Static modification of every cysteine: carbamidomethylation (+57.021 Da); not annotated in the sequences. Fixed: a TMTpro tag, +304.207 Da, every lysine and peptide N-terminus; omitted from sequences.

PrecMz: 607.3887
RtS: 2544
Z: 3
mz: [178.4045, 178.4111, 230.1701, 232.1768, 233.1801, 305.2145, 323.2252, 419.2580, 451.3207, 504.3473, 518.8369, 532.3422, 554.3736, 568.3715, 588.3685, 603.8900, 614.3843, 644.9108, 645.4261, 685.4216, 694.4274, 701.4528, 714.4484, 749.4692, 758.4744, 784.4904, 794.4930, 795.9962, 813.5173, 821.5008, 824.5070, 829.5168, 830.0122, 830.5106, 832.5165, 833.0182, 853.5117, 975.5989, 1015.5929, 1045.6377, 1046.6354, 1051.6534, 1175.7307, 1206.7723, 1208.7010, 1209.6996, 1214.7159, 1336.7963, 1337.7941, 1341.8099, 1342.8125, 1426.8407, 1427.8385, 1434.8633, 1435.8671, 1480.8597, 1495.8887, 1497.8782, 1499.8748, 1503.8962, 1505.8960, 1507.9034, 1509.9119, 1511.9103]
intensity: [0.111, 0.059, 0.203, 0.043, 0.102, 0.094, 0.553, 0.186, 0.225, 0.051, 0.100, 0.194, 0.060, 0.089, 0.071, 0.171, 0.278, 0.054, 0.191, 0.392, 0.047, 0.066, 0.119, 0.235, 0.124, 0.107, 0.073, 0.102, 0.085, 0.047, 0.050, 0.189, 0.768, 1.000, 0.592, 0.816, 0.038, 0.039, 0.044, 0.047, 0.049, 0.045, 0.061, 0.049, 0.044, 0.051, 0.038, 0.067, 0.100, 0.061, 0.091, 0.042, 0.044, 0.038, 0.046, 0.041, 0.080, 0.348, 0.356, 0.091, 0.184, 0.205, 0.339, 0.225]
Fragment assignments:
y1+: 451.3207
y2+: 614.3843
y4+: 1175.7307
y4++: 588.3685
y5++: 644.9108
y6++: 701.4528
b1+: 419.2580
b2+: 532.3422
b3+: 645.4261
b5+: 1206.7723
b5++: 603.8900
b6++: 685.4216
a2+: 504.3473
intact tag: 305.2145
Interpretation: NLLEKYK
Est. probability: 99%
Elemental formula: C66[13C]21H145N13[15N]6O21
Error: +2.9 ppm
Protein match: Ribonucleases P/MRP protein subunit POP1 (POP1, Q99575)
Location: 679-685
Taxon: Homo sapiens
Measured neutral mass: 1819.144 Da
Stretches of unproven order: E4-K5

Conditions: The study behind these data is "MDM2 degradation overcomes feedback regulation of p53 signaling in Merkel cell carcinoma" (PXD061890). Species of origin: Homo sapiens. Cleavage enzyme: trypsin. How were the spectra acquired? On Orbitrap Fusion Lumos, using HCD.